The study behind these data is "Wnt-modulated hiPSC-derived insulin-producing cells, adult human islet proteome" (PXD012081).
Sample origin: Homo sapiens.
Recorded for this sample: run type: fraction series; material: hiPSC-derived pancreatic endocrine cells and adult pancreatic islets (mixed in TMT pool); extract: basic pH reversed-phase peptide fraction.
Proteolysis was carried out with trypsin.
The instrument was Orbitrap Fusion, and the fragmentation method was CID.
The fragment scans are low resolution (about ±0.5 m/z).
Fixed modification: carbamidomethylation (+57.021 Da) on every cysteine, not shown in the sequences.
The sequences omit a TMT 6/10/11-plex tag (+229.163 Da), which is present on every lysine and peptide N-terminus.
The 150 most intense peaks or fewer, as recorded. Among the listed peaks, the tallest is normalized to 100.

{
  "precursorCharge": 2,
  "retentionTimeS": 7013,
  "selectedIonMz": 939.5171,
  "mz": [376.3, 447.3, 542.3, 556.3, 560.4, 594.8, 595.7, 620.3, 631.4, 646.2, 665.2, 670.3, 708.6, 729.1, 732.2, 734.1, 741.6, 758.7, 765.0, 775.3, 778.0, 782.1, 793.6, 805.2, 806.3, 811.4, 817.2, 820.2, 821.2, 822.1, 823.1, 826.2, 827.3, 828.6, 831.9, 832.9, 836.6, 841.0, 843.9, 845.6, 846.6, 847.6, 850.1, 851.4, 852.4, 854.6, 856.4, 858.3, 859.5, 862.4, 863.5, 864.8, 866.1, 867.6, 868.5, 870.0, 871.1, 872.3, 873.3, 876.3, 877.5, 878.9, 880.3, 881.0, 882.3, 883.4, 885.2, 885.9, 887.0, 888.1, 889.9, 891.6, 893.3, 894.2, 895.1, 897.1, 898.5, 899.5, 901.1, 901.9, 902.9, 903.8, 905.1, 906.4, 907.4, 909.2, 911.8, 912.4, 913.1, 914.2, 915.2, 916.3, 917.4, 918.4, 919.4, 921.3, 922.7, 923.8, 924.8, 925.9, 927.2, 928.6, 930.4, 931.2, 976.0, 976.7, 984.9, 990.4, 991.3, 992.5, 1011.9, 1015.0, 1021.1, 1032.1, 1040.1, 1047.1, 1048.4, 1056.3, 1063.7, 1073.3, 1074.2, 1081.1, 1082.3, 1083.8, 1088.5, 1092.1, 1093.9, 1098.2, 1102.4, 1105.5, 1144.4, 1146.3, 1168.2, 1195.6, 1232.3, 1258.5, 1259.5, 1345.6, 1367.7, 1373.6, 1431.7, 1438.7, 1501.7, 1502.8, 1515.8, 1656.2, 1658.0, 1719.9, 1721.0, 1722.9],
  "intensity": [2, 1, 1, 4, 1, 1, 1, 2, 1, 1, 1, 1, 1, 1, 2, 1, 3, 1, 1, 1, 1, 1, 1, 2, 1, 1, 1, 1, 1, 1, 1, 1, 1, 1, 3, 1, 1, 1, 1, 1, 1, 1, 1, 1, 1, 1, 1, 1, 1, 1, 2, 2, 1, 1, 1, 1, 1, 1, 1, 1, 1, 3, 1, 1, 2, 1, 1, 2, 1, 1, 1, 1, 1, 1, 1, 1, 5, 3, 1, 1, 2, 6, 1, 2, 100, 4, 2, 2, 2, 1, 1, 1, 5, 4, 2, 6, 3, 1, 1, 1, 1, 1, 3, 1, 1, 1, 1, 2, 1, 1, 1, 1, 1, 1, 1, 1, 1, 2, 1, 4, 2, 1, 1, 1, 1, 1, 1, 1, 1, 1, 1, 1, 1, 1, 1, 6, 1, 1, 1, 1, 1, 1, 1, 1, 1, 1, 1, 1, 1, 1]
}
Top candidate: M[Oxidation]QDNAPLMTALAK
Chance of being right: 0.90
PTMs: oxidation on M1 | Calculated mass: 1877.0156 Da | Bond coverage: 3 of 12 | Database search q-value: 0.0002 | Source protein: Signal recognition particle receptor subunit alpha (SRPRA, P08240) | Taxon: Homo sapiens | Observed mass: 1877.020 Da | Order taken from the database: M1-D3, N4-A5, P6-M8, T9-K13
Matched peaks: 732.2 -> y_5, 1073.3 -> y_8 +PLM, 1258.5 -> y_10 +NA, 620.3 -> b_3 +M[Oxidation]QD, 805.2 -> b_5 +NA, 930.4 -> precursor-18(2+), 806.3 -> b_5 13C, 1074.2 -> y_8 13C, 1259.5 -> y_10 13C